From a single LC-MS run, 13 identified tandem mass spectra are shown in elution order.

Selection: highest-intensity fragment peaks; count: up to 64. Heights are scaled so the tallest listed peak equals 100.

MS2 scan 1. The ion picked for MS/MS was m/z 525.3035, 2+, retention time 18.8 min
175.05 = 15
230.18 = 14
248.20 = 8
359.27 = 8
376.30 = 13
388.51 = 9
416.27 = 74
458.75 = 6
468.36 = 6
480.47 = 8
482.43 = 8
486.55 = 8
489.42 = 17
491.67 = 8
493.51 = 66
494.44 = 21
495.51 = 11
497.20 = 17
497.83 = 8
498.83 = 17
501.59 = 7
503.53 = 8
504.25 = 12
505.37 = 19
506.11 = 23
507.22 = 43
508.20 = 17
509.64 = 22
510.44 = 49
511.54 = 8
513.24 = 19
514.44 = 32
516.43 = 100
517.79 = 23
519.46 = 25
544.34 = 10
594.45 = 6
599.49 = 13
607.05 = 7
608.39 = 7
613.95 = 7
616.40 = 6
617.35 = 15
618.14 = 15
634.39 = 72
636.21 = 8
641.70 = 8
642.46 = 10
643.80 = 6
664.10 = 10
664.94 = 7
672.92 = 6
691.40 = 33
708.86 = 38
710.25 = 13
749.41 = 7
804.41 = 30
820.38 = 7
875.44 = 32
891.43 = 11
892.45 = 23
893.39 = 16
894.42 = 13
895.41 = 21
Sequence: (+229.16)-ADQFIAR
Reliability: 99%
Peak identities: 175.05 [y1], 359.27 [y3], 634.39 [y5], 749.41 [y6], 416.27 [b2], 544.34 [b3], 691.40 [b4], 804.41 [b5], 875.44 [b6], 616.40 [y5-H2O], 617.35 [y5-NH3], 516.43 [p-H2O++]

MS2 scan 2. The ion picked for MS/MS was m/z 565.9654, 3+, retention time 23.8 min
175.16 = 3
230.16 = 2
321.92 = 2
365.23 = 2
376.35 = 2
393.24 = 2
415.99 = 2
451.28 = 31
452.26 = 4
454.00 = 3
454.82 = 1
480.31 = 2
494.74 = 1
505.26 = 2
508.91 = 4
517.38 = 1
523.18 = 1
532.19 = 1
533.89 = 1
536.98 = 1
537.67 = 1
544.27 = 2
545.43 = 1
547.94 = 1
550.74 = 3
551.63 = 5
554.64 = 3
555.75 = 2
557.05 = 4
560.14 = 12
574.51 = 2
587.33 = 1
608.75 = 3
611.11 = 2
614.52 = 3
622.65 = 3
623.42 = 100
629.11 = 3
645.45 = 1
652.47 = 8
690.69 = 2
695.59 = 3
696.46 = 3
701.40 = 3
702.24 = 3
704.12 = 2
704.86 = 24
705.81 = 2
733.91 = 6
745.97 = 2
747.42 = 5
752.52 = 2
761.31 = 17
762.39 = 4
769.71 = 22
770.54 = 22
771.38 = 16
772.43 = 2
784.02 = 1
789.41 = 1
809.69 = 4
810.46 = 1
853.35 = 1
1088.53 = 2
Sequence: (+229.16)-YSEEGGLINESLR
Reliability: 90%
Peak identities: 175.16 [y1], 451.28 [y8++], 544.27 [y10++], 608.75 [y11++], 393.24 [b1], 704.86 [b11++], 761.31 [b12++], 365.23 [a1], 652.47 [y12++ or b10-H2O++], 560.14 [p-H2O+++]

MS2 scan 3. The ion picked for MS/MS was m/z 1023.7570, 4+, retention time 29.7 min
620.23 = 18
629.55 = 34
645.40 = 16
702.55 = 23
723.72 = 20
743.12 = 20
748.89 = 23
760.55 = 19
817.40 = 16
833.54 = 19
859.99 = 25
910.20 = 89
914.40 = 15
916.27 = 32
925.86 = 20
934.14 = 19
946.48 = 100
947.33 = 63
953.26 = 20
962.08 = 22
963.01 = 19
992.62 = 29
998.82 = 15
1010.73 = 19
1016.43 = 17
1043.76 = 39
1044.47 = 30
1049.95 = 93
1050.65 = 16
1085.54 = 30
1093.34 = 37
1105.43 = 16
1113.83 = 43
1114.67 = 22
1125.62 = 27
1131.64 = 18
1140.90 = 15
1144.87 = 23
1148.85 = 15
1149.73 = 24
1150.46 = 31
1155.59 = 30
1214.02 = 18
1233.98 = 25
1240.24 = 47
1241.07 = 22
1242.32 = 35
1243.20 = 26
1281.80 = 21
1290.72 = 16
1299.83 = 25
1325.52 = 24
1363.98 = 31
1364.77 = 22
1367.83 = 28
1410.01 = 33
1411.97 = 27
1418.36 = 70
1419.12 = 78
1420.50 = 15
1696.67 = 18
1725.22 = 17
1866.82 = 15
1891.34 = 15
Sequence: (+229.16)-SGIGTGDEPGPQGLNGEAGPEDPSRETPSQENGPTAK(+229.16)
Reliability: 90%
Peak identities: 629.55 [y10++], 914.40 [y15++], 1113.83 [y19++], 1214.02 [y21++], 1242.32 [y22++], 1049.95 [y29+++], 1240.24 [y35+++], 817.40 [b7], 946.48 [b8], 1325.52 [b12], 1866.82 [b18], 934.14 [b18++], 1367.83 [b26++], 1418.36 [b27++], 645.40 [y4 or b5], 702.55 [y5 or b6], 1043.76 [b9 or y29-H2O+++], 947.33 [b8 iso1]

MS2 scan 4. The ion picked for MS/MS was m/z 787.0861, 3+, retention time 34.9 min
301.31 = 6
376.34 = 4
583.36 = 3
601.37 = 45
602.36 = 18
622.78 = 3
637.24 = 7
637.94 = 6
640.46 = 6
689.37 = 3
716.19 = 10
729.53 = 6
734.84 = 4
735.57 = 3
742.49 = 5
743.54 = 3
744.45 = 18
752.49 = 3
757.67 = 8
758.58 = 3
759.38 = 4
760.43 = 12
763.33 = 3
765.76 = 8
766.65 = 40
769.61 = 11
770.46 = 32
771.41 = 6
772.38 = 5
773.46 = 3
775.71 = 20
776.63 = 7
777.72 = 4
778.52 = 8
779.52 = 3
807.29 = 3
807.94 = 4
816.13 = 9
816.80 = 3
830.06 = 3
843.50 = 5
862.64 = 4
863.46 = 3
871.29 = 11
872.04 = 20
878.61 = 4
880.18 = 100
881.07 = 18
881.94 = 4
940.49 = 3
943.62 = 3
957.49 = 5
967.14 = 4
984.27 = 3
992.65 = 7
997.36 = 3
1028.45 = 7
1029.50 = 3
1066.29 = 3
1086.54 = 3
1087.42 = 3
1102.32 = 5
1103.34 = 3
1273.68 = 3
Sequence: (+229.16)-SPLIESTANMENNQPQK(+229.16)
Reliability: 90%
Peak identities: 376.34 [y1], 601.37 [y3], 729.53 [y4], 843.50 [y5], 1086.54 [y7], 640.46 [b4], 769.61 [b5], 1028.45 [b8], 1273.68 [b10], 816.13 [b13++], 880.18 [b14++], 992.65 [b16++], 583.36 [y3-H2O], 602.36 [y3 iso1], 1029.50 [b8 iso1]

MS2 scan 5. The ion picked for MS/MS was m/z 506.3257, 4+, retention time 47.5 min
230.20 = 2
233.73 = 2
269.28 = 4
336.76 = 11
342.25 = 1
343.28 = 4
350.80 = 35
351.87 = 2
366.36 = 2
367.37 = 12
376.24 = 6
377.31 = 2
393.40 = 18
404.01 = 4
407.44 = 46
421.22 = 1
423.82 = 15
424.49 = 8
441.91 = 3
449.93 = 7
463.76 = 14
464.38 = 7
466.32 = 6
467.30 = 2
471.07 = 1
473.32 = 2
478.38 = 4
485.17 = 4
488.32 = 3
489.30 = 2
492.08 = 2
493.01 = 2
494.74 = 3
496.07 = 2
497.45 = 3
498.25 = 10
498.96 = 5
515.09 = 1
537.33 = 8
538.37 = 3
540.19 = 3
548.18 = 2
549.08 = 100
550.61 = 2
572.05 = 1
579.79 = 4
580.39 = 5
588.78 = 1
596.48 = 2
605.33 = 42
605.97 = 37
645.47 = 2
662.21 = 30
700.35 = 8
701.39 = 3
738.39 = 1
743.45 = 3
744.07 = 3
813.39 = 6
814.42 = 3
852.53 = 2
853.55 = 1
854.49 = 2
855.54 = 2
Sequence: (+229.16)-VHAYIISYLK(+229.16)K(+229.16)
Reliability: 99%
Peak identities: 376.24 [y1], 367.37 [y2++], 423.82 [y3++], 549.08 [y5++], 605.33 [y6++], 662.21 [y7++], 743.45 [y8++], 466.32 [b2], 537.33 [b3], 269.28 [b3++], 700.35 [b4], 350.80 [b4++], 813.39 [b5], 407.44 [b5++], 463.76 [b6++], 645.47 [b9++], 498.25 [b7-H2O++], 377.31 [y1 iso1], 467.30 [b2 iso1], 538.37 [b3 iso1], 701.39 [b4 iso1], 814.42 [b5 iso1]

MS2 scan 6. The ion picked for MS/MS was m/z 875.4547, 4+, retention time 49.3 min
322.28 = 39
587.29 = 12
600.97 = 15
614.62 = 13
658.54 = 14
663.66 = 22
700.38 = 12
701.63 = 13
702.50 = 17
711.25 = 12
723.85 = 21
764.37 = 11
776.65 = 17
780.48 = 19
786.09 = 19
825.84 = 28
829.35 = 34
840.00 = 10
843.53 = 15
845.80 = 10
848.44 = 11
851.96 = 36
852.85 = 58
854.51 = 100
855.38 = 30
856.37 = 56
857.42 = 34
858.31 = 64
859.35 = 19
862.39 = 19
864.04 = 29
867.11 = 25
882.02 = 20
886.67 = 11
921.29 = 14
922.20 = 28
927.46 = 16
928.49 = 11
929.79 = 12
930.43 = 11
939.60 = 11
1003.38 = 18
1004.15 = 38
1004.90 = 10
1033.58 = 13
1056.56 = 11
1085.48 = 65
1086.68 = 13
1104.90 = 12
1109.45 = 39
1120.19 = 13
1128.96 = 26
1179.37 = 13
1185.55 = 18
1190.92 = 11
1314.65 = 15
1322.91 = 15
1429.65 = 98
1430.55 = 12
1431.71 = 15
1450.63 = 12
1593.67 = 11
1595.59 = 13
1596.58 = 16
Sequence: (+229.16)-K(+229.16)LELEEPDSANSSFYSTQSAPASQANLR
Reliability: 90%
Peak identities: 856.37 [y8], 927.46 [y9], 587.29 [b1], 700.38 [b2], 829.35 [b3], 600.97 [b6++], 786.09 [b10++], 886.67 [b12++], 1003.38 [b14++], 1085.48 [b15++], 1128.96 [b16++], 1179.37 [b17++], 857.42 [y8 iso1], 928.49 [y9 iso1]

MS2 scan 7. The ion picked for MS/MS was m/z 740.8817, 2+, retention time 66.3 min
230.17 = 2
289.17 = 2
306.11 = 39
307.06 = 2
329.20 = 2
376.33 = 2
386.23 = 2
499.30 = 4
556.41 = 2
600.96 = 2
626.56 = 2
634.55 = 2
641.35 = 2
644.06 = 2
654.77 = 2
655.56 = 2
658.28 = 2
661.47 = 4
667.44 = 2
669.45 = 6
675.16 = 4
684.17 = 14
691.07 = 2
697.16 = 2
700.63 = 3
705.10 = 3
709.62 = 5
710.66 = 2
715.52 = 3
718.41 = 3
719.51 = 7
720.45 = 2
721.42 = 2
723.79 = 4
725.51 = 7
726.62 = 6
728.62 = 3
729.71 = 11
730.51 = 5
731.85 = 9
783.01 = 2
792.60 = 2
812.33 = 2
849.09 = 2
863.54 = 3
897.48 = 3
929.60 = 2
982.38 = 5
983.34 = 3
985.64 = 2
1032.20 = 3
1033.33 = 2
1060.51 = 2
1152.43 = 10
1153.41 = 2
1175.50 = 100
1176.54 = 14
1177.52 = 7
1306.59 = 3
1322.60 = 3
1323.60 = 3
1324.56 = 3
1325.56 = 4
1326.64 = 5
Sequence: (+229.16)-VGLGIC(+125.05)YDMR
Reliability: 99%
Peak identities: 306.11 [y2], 812.33 [y5], 982.38 [y7], 1152.43 [y9], 329.20 [b1], 386.23 [b2], 499.30 [b3], 556.41 [b4], 669.45 [b5], 897.48 [b6], 1060.51 [b7], 1175.50 [b8], 1306.59 [b9], 731.85 [p-H2O++], 983.34 [y7 iso1], 1153.41 [y9 iso1], 1176.54 [b8 iso1]

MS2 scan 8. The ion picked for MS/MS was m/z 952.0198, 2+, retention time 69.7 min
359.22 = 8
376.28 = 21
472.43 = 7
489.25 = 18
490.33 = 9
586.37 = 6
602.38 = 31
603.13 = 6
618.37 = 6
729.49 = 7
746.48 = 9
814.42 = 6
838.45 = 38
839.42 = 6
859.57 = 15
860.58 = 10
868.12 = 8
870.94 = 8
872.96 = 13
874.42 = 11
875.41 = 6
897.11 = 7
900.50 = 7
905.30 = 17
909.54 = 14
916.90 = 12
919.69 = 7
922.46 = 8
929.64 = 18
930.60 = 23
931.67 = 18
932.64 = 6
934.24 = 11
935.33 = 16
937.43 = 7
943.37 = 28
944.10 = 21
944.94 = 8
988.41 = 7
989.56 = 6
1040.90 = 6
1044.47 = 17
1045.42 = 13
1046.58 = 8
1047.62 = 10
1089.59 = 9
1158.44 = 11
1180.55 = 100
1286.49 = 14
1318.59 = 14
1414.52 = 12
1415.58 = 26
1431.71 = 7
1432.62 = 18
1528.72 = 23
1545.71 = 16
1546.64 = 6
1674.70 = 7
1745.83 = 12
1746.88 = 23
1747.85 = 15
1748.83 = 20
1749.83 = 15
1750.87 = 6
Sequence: (+229.16)-ELNC(+125.05)TELQELK(+229.16)
Reliability: 99%
Peak identities: 376.28 [y1], 489.25 [y2], 618.37 [y3], 746.48 [y4], 859.57 [y5], 988.41 [y6], 1089.59 [y7], 1431.71 [y9], 359.22 [b1], 586.37 [b3], 814.42 [b4], 1044.47 [b6], 1414.52 [b9], 729.49 [y4-NH3], 860.58 [y5 iso1], 1045.42 [b6 iso1]

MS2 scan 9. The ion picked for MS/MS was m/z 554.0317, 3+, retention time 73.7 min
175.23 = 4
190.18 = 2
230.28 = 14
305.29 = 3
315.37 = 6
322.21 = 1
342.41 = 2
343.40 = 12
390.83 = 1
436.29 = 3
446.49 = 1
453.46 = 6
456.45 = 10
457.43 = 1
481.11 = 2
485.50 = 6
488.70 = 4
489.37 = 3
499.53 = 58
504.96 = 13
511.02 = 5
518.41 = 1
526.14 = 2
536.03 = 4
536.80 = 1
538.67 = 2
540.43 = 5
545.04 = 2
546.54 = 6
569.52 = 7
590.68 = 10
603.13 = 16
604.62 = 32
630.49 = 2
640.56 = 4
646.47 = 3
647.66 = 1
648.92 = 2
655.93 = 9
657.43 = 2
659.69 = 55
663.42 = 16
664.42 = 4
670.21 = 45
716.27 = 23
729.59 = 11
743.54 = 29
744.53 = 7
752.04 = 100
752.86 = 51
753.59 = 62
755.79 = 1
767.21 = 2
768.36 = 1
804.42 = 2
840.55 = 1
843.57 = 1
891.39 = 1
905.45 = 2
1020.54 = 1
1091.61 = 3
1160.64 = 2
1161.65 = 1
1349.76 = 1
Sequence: (+229.16)-ILIAK(+229.16)PIMFR
Reliability: 99%
Peak identities: 175.23 [y1], 453.46 [y3], 663.42 [y5], 511.02 [y6++], 1091.61 [y7], 546.54 [y7++], 603.13 [y8++], 659.69 [y9++], 343.40 [b1], 456.45 [b2], 569.52 [b3], 640.56 [b4], 499.53 [b5++], 604.62 [b7++], 670.21 [b8++], 743.54 [b9++], 305.29 [y2-NH3], 436.29 [y3-NH3], 646.47 [y5-NH3], 315.37 [a1], 457.43 [b2 iso1], 647.66 [y5-NH3 iso1], 664.42 [y5 iso1]

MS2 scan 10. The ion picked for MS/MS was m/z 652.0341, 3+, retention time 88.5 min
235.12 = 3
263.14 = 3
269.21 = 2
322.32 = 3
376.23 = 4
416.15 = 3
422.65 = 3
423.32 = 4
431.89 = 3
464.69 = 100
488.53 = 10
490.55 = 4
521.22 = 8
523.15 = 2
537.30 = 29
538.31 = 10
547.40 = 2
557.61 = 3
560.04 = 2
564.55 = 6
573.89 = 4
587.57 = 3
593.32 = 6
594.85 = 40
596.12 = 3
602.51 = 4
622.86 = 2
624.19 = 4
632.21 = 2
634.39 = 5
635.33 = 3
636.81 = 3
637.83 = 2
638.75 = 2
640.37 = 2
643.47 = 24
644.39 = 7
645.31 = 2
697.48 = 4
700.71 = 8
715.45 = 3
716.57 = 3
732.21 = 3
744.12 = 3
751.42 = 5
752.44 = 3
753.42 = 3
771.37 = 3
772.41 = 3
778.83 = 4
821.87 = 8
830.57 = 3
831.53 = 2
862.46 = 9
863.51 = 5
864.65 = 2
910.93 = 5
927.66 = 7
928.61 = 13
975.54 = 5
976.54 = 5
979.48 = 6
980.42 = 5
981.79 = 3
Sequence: (+229.16)-ILATSFIC(+125.05)TLPAGHR
Reliability: 90%
Peak identities: 537.30 [y5], 751.42 [y7], 376.23 [y7++], 979.48 [y8], 715.45 [b5], 862.46 [b6], 975.54 [b7], 488.53 [b7++], 697.48 [b5-H2O], 700.71 [b10-H2O++], 538.31 [y5 iso1], 863.51 [b6 iso1]

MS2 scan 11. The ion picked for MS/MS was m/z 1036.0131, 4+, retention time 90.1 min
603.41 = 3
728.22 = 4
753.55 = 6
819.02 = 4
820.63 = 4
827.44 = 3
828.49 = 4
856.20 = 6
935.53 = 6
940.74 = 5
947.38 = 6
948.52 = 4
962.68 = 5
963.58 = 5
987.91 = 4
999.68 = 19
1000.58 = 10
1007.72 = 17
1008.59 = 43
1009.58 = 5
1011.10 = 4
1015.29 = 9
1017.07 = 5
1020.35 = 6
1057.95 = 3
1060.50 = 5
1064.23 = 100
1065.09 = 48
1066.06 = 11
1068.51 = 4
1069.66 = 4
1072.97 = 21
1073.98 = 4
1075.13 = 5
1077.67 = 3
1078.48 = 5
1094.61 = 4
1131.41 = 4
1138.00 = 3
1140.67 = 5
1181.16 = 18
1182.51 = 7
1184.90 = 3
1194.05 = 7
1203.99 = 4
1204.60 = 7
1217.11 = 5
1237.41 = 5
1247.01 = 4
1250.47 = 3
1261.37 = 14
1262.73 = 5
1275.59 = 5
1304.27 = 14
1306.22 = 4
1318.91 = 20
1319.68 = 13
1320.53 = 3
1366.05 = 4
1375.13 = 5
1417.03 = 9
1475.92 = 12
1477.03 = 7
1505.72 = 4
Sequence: (+229.16)-SPPNAGYLVMVSHGASAEEPPSLDPVQSFSQEAVNSGR
Reliability: 90%
Peak identities: 603.41 [y6], 947.38 [y9], 1094.61 [y10], 1505.72 [y14], 1007.72 [y19++], 1072.97 [y20++], 1064.23 [b19++], 1204.60 [b22++], 1261.37 [b23++], 1318.91 [b24++], 1417.03 [b26++], 948.52 [y9 iso1]

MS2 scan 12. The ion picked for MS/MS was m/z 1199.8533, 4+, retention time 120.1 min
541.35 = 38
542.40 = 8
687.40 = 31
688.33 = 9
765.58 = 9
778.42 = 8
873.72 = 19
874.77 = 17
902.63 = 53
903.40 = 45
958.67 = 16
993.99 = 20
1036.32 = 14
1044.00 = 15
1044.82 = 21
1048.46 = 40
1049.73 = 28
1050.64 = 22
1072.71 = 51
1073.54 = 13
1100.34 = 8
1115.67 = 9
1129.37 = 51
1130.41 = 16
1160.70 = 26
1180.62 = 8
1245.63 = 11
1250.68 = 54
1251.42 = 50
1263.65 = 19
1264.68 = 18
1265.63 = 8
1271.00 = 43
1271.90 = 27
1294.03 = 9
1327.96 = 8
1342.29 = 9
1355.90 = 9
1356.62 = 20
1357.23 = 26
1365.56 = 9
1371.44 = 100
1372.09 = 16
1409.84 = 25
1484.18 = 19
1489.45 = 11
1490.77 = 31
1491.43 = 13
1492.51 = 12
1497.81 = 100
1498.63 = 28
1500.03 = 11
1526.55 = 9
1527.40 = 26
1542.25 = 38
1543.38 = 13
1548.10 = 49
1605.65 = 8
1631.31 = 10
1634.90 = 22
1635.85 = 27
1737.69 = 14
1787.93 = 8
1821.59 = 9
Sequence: (+229.16)-VNEDTMEPLRDSEGLC(+125.05)IPC(+125.05)QPGEPGLLVGQINQQDPLRR
Reliability: 90%
Peak identities: 541.35 [y4], 1044.00 [y19++], 1271.00 [y22++], 1497.81 [y25++], 1526.55 [y26++], 1180.62 [y30+++], 687.40 [b4], 1048.46 [b7], 765.58 [b11++], 873.72 [b13++], 958.67 [b15++], 1072.71 [b16++], 1129.37 [b17++], 1355.90 [b20++], 1250.68 [y32+++ or y10-NH3], 542.40 [y4 iso1], 688.33 [b4 iso1]

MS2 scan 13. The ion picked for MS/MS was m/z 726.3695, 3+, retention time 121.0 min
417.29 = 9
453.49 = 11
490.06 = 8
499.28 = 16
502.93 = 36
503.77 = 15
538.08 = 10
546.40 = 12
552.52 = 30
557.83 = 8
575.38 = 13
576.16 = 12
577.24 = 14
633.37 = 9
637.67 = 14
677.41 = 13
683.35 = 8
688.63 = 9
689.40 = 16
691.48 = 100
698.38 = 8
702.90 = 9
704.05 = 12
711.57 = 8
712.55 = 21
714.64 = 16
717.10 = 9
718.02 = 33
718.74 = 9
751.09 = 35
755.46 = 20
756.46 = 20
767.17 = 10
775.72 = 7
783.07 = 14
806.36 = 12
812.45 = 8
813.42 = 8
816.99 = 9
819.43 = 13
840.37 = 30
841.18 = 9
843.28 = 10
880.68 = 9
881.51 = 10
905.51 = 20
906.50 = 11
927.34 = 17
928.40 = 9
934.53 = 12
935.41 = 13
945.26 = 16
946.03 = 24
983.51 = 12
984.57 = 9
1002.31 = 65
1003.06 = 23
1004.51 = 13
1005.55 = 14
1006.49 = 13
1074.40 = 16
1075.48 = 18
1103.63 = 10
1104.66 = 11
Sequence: (+229.16)-LLALDPMMEQEMEEIR
Reliability: 90%
Peak identities: 417.29 [y3], 546.40 [y4], 677.41 [y5], 806.36 [y6], 934.53 [y7], 711.57 [y11++], 755.46 [b5], 983.51 [b7], 557.83 [b8++], 751.09 [b11++], 1002.31 [b15++], 499.28 [a3], 984.57 [b7 iso1]

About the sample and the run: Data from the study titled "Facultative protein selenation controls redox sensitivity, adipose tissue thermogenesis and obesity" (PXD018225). Source organism: Mus musculus. Digestion enzyme: trypsin. Spectra were recorded on LTQ Orbitrap Velos using CID fragmentation. Fragment masses are of low resolution, good to about 0.5 m/z.